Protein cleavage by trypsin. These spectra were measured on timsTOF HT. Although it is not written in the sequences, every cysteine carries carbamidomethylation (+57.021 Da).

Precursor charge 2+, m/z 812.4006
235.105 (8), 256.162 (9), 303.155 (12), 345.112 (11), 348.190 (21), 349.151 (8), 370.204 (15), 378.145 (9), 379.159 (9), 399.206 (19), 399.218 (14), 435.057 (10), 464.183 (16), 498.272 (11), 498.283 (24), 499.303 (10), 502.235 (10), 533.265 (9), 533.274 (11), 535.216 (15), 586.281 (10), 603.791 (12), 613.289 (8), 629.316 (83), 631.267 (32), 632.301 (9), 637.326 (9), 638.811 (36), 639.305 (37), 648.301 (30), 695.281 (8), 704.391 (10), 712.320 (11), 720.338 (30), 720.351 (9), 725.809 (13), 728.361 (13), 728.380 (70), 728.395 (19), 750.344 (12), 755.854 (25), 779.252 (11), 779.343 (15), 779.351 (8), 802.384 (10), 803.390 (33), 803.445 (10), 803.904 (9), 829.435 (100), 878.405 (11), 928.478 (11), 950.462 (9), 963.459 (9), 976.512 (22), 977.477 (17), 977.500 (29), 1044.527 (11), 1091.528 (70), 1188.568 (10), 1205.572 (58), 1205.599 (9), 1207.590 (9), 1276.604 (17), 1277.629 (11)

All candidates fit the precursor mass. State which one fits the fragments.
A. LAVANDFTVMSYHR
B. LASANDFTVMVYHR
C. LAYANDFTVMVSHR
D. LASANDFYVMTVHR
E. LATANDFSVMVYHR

LAYANDFTVMVSHR, option C. Matched fragment ions of the b and y series: 2 for A, 2 for B, 15 for C, 2 for D and 3 for E.

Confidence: firm, 99%
Peaks accounted for: int AY (235.105), b3 (348.190), int YAN (349.151), y3 (399.206), y4 (498.283), b5 (533.274), y5 (629.316), b6-NH3 (631.267), y11 2+ (638.811), b6 (648.301), y12 2+ (720.338), y6 (728.380), y13 2+ (755.854), precursor-H2O 2+ (803.390), precursor-NH3 2+ (803.904), y7 (829.435), b8-H2O (878.405), y8 (976.512), b9-H2O (977.477), y9 (1091.528), y10-NH3 (1188.568), y10 (1205.572), b11-H2O (1207.590), y11 (1276.604)